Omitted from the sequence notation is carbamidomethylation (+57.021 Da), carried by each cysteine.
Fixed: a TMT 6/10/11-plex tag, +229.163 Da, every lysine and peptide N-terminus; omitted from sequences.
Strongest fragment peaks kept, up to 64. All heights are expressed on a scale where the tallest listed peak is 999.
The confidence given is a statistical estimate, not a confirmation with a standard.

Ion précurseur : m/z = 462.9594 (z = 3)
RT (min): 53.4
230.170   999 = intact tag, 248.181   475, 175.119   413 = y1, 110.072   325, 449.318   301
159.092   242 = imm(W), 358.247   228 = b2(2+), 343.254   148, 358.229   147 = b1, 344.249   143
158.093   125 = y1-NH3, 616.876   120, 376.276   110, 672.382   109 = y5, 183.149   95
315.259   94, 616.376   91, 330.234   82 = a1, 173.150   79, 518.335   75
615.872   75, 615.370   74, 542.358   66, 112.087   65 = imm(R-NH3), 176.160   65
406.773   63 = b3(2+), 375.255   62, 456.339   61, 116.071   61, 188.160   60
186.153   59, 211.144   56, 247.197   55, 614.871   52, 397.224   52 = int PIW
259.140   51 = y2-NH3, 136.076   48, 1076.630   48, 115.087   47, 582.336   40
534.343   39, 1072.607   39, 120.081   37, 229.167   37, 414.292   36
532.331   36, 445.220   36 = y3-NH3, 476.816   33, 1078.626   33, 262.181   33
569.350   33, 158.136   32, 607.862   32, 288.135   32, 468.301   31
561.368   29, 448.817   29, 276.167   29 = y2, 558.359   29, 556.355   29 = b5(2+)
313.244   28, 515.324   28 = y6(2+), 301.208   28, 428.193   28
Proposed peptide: QKPIWTR
Probability correct: 95%
Modifications: only the fixed ones
Chemical formula: C59[13C]8H109N15[15N]2O14
Monoisotopic mass: 1385.8549 Da
Mass error: +1.1 ppm
Share of listed intensity explained: 43%
Precursor neutral mass: 1385.856 Da
Residues whose order the peaks leave open: I4-W5

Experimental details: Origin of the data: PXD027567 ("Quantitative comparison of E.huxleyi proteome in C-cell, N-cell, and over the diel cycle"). organism=Emiliania huxleyi. Digest: trypsin. Tandem mass spectra were obtained on Q Exactive HF by means of HCD fragmentation.